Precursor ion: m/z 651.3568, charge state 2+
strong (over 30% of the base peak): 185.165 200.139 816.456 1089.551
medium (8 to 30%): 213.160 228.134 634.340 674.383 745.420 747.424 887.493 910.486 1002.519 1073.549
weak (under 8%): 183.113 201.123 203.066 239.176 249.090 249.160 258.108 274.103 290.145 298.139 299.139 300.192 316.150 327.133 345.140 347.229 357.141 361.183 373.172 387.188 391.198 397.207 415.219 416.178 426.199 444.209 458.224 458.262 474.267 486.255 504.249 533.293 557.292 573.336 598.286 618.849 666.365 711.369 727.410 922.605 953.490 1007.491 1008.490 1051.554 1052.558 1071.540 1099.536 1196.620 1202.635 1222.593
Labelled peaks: 290.145: y2 +DR, 361.183: y3 +A, 474.267: y4 +L, 573.336: y5 +V, 674.383: y6 +T, 745.420: y7 +A, 816.456: y8 +A, 887.493: y9 +A, 1002.519: y10 +D, 1089.551: y11 +S, 1202.635: y12 +I, 213.160: b2 +VI, 300.192: b3 +S, 415.219: b4 +D, 486.255: b5 +A, 557.292: b6 +A, 727.410: y7-H2O, 1071.540: y11-H2O, 397.207: b4-H2O, 711.369: b8-H2O, 185.165: a2, 458.262: a5, 183.113: int IS-H2O, 201.123: int IS, 203.066: int SD, 258.108: int DAA, 274.103: int SDA, 298.139: int ISD-H2O, 316.150: int ISD, 345.140: int SDAA, 387.188: int ISDA
Proposed peptides:
* VISDAAATVLADR, probability 99%
Error: +0.3 ppm
Explained intensity: 68%
Bonds covered: 11 of 12
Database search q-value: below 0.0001
Source protein: Dynamin-like GTPase MGM1, mitochondrial (MGM1, G0SGC7)
Position in protein: 678-690
Organism: Chaetomium thermophilum
Measured neutral mass: 1300.699 Da
Order not fixed by the main ion series: D12-R13

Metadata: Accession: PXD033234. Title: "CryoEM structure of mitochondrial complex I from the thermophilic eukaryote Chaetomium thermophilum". The sample material stems from Thermochaetoides thermophila. Recorded for this sample: material: purified mitochondrial complex I. Digestion of the proteins employed trypsin. The measurements used Orbitrap Fusion Lumos as the mass spectrometer and HCD for fragmentation.